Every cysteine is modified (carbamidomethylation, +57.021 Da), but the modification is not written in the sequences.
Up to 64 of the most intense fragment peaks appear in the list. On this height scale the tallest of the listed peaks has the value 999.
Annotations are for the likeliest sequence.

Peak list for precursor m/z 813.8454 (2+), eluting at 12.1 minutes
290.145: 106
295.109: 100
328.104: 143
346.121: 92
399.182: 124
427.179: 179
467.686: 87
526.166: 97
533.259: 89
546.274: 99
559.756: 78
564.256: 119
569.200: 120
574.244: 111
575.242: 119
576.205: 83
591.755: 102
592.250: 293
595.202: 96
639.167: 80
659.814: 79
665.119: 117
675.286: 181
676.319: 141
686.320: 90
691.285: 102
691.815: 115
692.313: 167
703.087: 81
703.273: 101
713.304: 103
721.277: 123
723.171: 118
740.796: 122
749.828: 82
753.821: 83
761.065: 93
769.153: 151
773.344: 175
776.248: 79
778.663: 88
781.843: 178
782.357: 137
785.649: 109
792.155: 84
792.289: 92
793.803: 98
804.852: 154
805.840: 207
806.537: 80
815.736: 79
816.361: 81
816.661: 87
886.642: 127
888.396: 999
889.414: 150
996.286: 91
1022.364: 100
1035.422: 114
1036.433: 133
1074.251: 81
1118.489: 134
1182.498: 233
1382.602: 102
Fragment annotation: y5 (676.32), y7 (888.40), y8 (1035.42), y9 (1182.50), y9(2+) (591.76), y11 (1382.60), y11(2+) (691.82), b3 (346.12), b5 (592.25), b12(2+) (740.80), y6-H2O (773.34), y9-CH4SO(2+) (559.76), y11-CH4SO(2+) (659.81), b3-H2O (328.10), b4-H2O (427.18), b5-H2O (574.24), b6-H2O (721.28), precursor-CH4SO(2+) (781.84), precursor-H2O(2+) (804.85), y11(2+) M+1 (692.31), y8 M+1 (1036.43)
Putative peptide: EDTVFM[Oxidation]PDEDERK 99%
Modifications: oxidation on M6
Chemical formula: C67H103N17O28S
Theoretical neutral mass: 1625.6879 Da
Bond coverage: 7 of 12
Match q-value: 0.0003

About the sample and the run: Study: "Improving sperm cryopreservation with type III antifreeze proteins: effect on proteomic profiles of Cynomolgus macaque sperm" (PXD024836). Conditions of this sample: organism: Macaca fascicularis; material: sperm. The protease used was trypsin. These spectra were measured on timsTOF Pro.